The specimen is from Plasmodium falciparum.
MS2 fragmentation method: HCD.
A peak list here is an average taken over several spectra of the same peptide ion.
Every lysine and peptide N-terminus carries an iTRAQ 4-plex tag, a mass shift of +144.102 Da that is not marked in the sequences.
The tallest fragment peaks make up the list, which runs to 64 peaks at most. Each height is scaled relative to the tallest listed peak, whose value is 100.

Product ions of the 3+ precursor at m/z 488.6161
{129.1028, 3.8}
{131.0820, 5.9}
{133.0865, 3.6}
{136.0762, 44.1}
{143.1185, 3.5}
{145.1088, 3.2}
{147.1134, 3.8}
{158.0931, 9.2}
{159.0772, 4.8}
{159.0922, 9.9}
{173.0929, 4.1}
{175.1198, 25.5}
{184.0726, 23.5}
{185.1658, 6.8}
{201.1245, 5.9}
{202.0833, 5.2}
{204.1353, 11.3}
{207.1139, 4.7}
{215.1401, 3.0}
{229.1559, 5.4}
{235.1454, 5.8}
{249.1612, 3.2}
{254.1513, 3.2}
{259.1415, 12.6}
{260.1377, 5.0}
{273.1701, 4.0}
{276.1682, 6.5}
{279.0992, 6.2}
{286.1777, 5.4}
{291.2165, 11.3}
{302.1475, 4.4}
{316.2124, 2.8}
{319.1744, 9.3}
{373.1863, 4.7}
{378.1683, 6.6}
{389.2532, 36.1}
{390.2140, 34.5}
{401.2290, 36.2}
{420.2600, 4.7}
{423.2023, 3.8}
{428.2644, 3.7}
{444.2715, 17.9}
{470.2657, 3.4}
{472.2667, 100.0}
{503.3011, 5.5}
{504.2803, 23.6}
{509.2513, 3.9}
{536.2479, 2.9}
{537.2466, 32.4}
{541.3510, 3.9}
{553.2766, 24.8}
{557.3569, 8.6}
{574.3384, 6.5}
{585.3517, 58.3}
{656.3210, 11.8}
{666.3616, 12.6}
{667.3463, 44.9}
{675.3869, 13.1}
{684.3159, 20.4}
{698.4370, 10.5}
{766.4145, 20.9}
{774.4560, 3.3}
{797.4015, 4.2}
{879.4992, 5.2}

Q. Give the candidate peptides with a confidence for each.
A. GAAGALLVYDITR
Certainty: 0.99

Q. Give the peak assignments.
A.
472.2667 b5+
585.3517 b6+
667.3463 y5+
136.0762 immonium Y
401.2290 b4+
389.2532 y3+
175.1198 y1+
504.2803 y4+
766.4145 y6+
444.2715 a5+
259.1415 y2-NH3+
698.4370 b7+
158.0931 y1-NH3+
557.3569 a6+
378.1683 VYD internal
276.1682 y2+
279.0992 YD internal
879.4992 y7+
273.1701 b2+
145.1088 whole tag
215.1401 IT internal
316.2124 a3+

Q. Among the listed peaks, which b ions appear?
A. b2, b4, b5, b6 and b7.

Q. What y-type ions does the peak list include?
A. y1, y2, y3, y4, y5, y6 and y7.

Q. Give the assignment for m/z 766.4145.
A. m/z 766.4145 is due to y6+, that is, the last 6 residues (VYDITR), charge 1+.